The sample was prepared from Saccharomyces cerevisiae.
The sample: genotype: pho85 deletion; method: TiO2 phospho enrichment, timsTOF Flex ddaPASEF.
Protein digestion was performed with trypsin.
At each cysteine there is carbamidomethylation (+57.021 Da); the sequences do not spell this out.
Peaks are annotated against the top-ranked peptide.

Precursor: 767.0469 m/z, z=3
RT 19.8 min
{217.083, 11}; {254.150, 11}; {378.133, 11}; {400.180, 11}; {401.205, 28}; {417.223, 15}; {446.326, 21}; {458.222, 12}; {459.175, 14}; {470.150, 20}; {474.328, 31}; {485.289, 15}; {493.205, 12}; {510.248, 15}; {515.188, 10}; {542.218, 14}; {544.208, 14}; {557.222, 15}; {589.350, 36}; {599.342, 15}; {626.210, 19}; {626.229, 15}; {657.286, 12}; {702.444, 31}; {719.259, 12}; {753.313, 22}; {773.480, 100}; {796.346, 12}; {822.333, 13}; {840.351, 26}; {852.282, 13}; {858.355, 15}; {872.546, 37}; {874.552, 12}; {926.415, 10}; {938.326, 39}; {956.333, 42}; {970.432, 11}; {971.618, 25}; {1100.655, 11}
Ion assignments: y4 474.328, y5 589.350, y6 702.444, y7 773.480, y8 872.546, y9 971.618, y10 1100.655, b5 626.210, b8 956.333, b4-H3PO4 400.180, b6-H3PO4 657.286, b7-NH3 852.282, b8-H3PO4 858.355, b8-H2O 938.326, int DT 217.083, int AIDT 401.205, int SLQE 458.222
Leading candidate: T[Phospho]QSTQENSLQEVVAIDTLLK isolated at M+2
Posterior probability: 0.65
Lower-ranked matches: TQST[Phospho]QENSLQEVVAIDTLLK isolated at M+2 (0.20); TQS[Phospho]TQENSLQEVVAIDTLLK isolated at M+2 (0.10)
Protein: Protein SRL3 (SRL3, P36167)
Location: 222-241
Organism: Saccharomyces cerevisiae